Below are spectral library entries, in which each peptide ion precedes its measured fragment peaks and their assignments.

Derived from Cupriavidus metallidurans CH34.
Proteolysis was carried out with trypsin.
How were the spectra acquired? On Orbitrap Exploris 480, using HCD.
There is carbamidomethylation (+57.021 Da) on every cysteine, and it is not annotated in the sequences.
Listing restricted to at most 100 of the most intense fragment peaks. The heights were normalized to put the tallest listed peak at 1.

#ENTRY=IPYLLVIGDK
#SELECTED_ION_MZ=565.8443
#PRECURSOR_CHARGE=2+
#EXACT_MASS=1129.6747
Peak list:
119.082|0.10
120.081|0.45
129.066|0.49
129.102|0.64 = y1-18
130.086|0.37 = y1-17
136.075|0.64 = immonium Y
141.103|0.08
143.118|0.16
147.076|1.00
147.113|0.59 = y1
157.062|0.10
159.077|0.08
159.092|0.09
171.113|0.10
173.127|0.33
175.071|0.61
175.119|0.14
181.108|0.16
183.149|0.22 = a2
185.092|0.07
185.164|0.30
187.073|0.07
192.077|0.08
195.078|0.07
197.128|0.10
200.104|0.15
201.124|0.19
209.104|0.46
211.144|0.20 = b2
212.103|0.13
213.161|0.21
215.139|0.12
218.150|0.56
223.156|0.16
227.176|0.13
230.113|0.27
233.128|0.83
233.156|0.09
242.150|0.10
243.134|0.09
249.161|0.17
251.150|0.26
260.196|0.08
261.123|0.57
270.145|0.35
270.180|0.08 = int. VIG
277.155|0.14
288.156|0.15
301.150|0.09 = y3-18
308.171|0.43
319.161|0.34 = y3
322.188|0.34
323.138|0.09
323.187|0.07
326.243|0.12 = int. LLV
329.185|0.27
332.210|0.10
341.148|0.08
343.196|0.09
347.192|0.25
350.221|0.10
374.206|0.46 = b3
387.224|0.08
390.241|0.24 = int. YLL
393.264|0.18
421.255|0.53
432.246|0.43 = y4
454.231|0.09
458.260|0.08
459.300|0.07
460.276|0.34
487.293|0.20 = b4
489.312|0.09
506.348|0.08
509.305|0.36 = y9^2
520.326|0.14
531.313|0.42 = y5
534.341|0.15
571.314|0.14
586.358|0.19 = int. PYLLV
588.339|0.17
595.321|0.22
633.408|0.13
644.396|0.44 = y6
685.421|0.09
689.382|0.39
704.444|0.08
708.403|0.21
757.481|0.80 = y7
800.412|0.15
807.470|0.13
817.442|0.13
853.445|0.07
871.472|0.10
888.476|0.45
920.538|0.69 = y8
970.504|0.09
987.552|0.34
1017.584|0.29 = y9
1100.633|0.22
Estimated confidence: 99%

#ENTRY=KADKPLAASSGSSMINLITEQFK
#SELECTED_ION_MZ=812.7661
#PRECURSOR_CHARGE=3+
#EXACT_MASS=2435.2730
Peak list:
169.097|0.07
173.128|0.07
175.119|0.27
183.112|0.08 = b2-17
183.149|0.17 = int. PL-28
185.165|0.09
186.088|0.08
197.128|0.15 = int. IT-18
200.139|0.20 = b2
201.123|0.30
204.133|0.07
211.144|0.18 = int. PL
212.104|0.10 = int. AAS-18
213.086|0.12
214.083|0.11
215.139|0.11 = int. IT
217.136|0.15
226.119|0.13
228.133|0.29 = int. IN
229.118|0.11
230.114|0.10 = int. AAS
244.129|0.08 = int. DK
282.182|0.13 = int. PLA
288.113|0.08
294.181|0.23 = y2
301.113|0.10
315.167|0.13 = b3
341.217|0.17 = int. INL
348.724|0.08
359.159|0.22
404.234|0.17
405.216|0.14 = y3-17
422.240|0.18 = y3
443.261|0.21 = b4
472.249|0.08
473.239|0.08
486.268|0.07
504.773|0.08 = b11-18^2
533.271|0.10 = y4-18
535.286|0.07
548.294|0.12 = b12-18^2
551.283|0.21 = y4
553.289|0.09
582.803|0.18
586.323|0.08
591.811|0.20 = b13-18^2
592.311|0.22 = b13-18^2 M+1
600.814|0.13 = b13^2
601.315|0.15 = b13^2 M+1
604.338|0.17
610.823|0.07
619.327|0.10
628.334|0.19
629.321|0.09
652.329|1.00 = y5
653.316|0.29
657.827|0.11 = b14-17^2
666.339|0.10 = b14^2
666.841|0.10 = b14^2 M+1
684.389|0.07
700.382|0.10
709.377|0.07
717.428|0.09
724.430|0.19 = b7
765.416|0.75 = y6
771.394|0.11
780.402|0.11
795.464|0.17 = b8
819.405|0.07
836.440|0.10 = b17^2
836.930|0.09
856.453|0.08
862.471|0.08
878.498|0.33 = y7
879.484|0.17
975.507|0.15 = y8-17
976.537|0.08
977.526|0.13
978.547|0.11
992.541|0.86 = y8
1003.500|0.11
1017.523|0.07
1026.558|0.09 = b11
1029.508|0.08
1034.564|0.09
1105.632|0.35 = y9
1113.582|0.10 = b12
1145.586|0.11 = b22^2
1149.562|0.07
1175.570|0.07
1182.608|0.17 = b13-18
1200.622|0.24 = b13
1224.653|0.17
1236.660|0.10 = y10
1260.632|0.08
1323.708|0.07 = y11
1324.698|0.10
1331.669|0.21 = b14
1595.836|0.07
2207.639|0.07
Estimated confidence: 99%

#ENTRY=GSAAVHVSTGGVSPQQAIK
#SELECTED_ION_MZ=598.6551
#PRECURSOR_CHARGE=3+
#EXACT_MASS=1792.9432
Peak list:
153.065|0.04
157.097|0.14 = int. GV
159.077|0.07 = int. SA
159.092|0.09
166.061|0.06
171.113|0.07 = int. AV
175.119|0.11
185.092|0.07 = int. SP
187.108|0.12 = int. VS
198.088|0.19 = b3-18
198.124|0.04 = int. PQ-28
200.105|0.06 = int. QA
201.124|0.05
209.140|0.13 = int. VH-28
214.118|0.05 = int. GGV
216.098|0.09 = b3
220.109|0.06
226.119|0.26 = int. PQ
237.133|0.26 = int. VH
238.140|0.04
243.145|0.05
244.128|0.07 = int. GVS
257.124|0.05 = int. QQ
260.197|0.08 = y2
283.143|0.04
287.135|0.13 = b4
295.139|0.04
301.151|0.05 = int. GGVS
308.171|0.12 = int. AVH
311.133|0.07
324.169|0.05 = int. HVS
328.165|0.05
331.235|0.13 = y3
334.193|0.08 = y6-17^2
336.201|0.05 = int. VHV
341.183|0.04 = int. GVSP
342.705|0.51 = y6^2
354.177|0.29 = int. PQQ
356.154|0.04
379.209|0.09 = int. AAVH
386.217|0.15 = y7^2
425.213|0.37 = b10-18^2
441.210|0.06 = int. SPQQ
441.282|0.05 = y4-18
442.267|0.11 = y4-17
459.297|0.16 = y4
470.241|0.04
478.273|0.05
484.258|0.05
494.263|0.04
495.265|0.12 = a6
499.261|0.05
505.258|0.04
511.269|0.04
512.246|0.21
521.259|0.04
523.262|0.29 = b6
538.302|0.15
539.262|0.08
542.213|0.04
550.240|0.05
552.308|0.04
565.307|0.05
569.344|0.04
570.328|0.11 = y5-17
581.295|0.04
587.358|0.20
588.350|0.05
594.335|0.09 = a7
604.322|0.05 = b7-18
610.303|0.05
622.329|0.36 = b7
625.329|0.10
626.342|0.04
634.331|0.05
638.324|0.05
639.344|0.04
684.403|1.00 = y6
689.325|0.06
709.364|0.15 = b8
725.351|0.05
753.424|0.06 = y7-18
771.436|0.62 = y7
773.431|0.07
780.394|0.05
810.421|0.07
819.390|0.04
867.431|0.10 = b10
870.502|0.04 = y8
888.453|0.06
906.440|0.11 = b11-18
924.452|0.70 = b11
984.560|0.06
985.544|0.06
995.517|0.05
1023.520|0.13 = b12
1087.487|0.04
1092.522|0.05
1172.631|0.12 = y12
1271.694|0.04 = y13
Estimated confidence: 99%